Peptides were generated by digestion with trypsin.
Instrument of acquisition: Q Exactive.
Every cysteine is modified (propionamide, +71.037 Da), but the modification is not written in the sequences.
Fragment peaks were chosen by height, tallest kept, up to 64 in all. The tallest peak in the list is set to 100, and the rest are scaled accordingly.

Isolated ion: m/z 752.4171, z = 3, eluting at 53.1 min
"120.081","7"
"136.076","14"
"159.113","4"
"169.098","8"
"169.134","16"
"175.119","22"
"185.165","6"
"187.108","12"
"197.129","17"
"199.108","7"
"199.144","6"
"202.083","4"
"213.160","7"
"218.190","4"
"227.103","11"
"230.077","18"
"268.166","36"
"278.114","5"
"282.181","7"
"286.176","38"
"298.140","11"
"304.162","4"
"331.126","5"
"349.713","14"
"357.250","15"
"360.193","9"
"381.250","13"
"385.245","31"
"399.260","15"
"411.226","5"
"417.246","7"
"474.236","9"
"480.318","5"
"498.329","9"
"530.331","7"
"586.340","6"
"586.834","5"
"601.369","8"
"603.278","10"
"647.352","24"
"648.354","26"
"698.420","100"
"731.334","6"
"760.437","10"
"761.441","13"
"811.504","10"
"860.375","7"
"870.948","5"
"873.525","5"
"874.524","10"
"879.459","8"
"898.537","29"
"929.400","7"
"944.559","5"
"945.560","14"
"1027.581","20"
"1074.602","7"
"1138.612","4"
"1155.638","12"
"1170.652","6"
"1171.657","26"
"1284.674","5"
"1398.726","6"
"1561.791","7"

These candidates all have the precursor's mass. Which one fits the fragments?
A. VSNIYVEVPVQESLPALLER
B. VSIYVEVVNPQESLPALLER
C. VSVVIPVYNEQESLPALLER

The answer is C.

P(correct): 99%
Peak labels:
136.076	imm Y
159.113	a2
169.098	b2-H2O
169.134	int PV-CO
175.119	y1
185.165	int VI-CO
187.108	b2
197.129	int PV
199.144	int VV
213.160	int VI
268.166	b3-H2O
278.114	int YN
282.181	int LPA
286.176	b3
304.162	y2
349.713	y6²⁺
357.250	a4
360.193	int PVY
385.245	b4
399.260	int SVVI
417.246	y3
474.236	int PVYN
480.318	b5-H2O
498.329	b5
530.331	y4
601.369	y5
603.278	int PVYNE
698.420	y6
731.334	int PVYNEQ
811.504	y7
870.948	y15-NH3²⁺
879.459	y15²⁺
898.537	y8
1027.581	y9
1138.612	y10-NH3
1155.638	y10
1284.674	y11
1398.726	y12
1561.791	y13
Likely co-fragmented peptide: DNTPEALLPLFDR, 2+, precursor 750.89. Ions: b2 230.077, b3 331.126, y5 647.352, y6 760.437, y7 873.525, y8 944.559, y10 1170.652